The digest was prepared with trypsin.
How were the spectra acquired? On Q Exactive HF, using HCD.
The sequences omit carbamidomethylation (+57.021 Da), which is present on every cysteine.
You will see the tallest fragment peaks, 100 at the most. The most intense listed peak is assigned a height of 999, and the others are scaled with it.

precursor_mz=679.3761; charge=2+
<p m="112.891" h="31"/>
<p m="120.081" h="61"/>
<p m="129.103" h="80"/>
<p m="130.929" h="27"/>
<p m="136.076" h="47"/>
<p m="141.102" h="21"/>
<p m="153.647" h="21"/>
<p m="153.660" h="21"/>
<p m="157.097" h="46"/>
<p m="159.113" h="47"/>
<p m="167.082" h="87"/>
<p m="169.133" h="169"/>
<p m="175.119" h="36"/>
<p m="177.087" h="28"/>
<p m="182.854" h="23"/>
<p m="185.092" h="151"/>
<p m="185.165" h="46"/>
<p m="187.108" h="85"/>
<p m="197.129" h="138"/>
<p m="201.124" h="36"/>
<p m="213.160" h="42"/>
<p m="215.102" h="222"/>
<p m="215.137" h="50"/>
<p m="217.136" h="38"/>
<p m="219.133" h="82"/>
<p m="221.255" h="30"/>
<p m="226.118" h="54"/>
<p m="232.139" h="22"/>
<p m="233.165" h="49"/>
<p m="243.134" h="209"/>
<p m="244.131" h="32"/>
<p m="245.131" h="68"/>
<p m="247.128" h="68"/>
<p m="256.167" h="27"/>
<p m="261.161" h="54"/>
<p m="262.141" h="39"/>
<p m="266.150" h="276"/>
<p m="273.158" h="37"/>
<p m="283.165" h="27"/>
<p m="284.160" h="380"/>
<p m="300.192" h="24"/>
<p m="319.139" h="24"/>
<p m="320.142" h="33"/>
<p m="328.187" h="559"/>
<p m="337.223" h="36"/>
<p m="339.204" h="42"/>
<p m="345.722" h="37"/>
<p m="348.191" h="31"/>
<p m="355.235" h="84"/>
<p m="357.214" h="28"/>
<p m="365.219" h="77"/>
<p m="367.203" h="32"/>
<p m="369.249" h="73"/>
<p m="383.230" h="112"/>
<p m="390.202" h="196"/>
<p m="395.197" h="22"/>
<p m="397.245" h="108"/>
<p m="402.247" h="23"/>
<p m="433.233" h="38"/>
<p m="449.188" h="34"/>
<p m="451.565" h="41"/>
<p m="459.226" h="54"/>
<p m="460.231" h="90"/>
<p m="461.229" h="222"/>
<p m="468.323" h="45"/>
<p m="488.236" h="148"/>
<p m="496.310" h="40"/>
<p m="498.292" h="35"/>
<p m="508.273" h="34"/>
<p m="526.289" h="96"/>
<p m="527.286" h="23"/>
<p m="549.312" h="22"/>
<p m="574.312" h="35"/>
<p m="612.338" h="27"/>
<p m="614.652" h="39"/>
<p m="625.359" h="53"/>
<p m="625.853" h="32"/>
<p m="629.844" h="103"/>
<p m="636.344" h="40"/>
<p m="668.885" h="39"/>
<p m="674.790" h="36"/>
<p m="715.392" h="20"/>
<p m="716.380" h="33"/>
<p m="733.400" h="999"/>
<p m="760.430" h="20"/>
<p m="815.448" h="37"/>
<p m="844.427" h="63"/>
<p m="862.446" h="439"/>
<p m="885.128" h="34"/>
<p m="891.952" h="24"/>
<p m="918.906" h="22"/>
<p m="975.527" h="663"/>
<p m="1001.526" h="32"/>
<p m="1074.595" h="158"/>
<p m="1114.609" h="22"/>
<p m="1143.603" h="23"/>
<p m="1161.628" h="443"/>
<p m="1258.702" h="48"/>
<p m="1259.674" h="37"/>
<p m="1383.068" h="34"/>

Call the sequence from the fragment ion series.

With m/z 679.3761 and charge 2+, the precursor has a neutral mass of 1356.738 Da.

For the y series, read from the C-terminus and start from water plus a proton (19.018):
y1 175.119: +156.101 = R
y2 232.139: +57.020 = G
y4 402.247: +170.108 = a gap consistent with A + V, or G + L/I
y5 549.312: +147.065 = F
y6 636.344: +87.032 = S
y7 733.400: +97.056 = P
y8 862.446: +129.046 = E
y9 975.527: +113.081 = L/I
y10 1074.595: +99.068 = V
y11 1161.628: +87.033 = S
Between the last y ion and the whole peptide (MH+): 196.12 = a gap consistent with P + V

b ladder, read from the N-terminal end, beginning with a proton (1.007):
b2 197.129: +196.122 = a gap consistent with P + V
b3 284.160: +87.031 = S
b4 383.230: +99.070 = V
b5 496.310: +113.080 = L/I
b6 625.359: +129.049 = E

From these steps alone: [gap 196.122]SVLEPSF[gap 170.108]GR. Leu and Ile weigh the same, so both are written L.

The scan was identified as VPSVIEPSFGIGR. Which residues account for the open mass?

Gap 196.122 -> VP (196.121)
Gap 170.108 -> GI (170.106)
The whole peptide comes to 1356.740 Da, against 1356.738 measured.

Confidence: 0.99
Peak assignments:
120.081,imm(F)
157.097,internal PS-CO
159.113,internal SV-CO
167.082,internal PS-H2O
169.133,a2
175.119,y1
185.092,internal PS
185.165,internal VI-CO
187.108,internal SV
197.129,b2
213.160,internal VI
215.137,internal IE-CO
232.139,y2
243.134,internal IE
256.167,a3
266.150,b3-H2O
284.160,b3
300.192,internal SVI
355.235,a4
365.219,b4-H2O
367.203,y7++
383.230,b4
397.245,internal PSVI
402.247,y4
496.310,b5
526.289,internal PSVIE
549.312,y5
625.359,b6
629.844,y12++
636.344,y6
715.392,y7-H2O
716.380,y7-NH3
733.400,y7
844.427,y8-H2O
862.446,y8
975.527,y9
1074.595,y10
1143.603,y11-H2O
1161.628,y11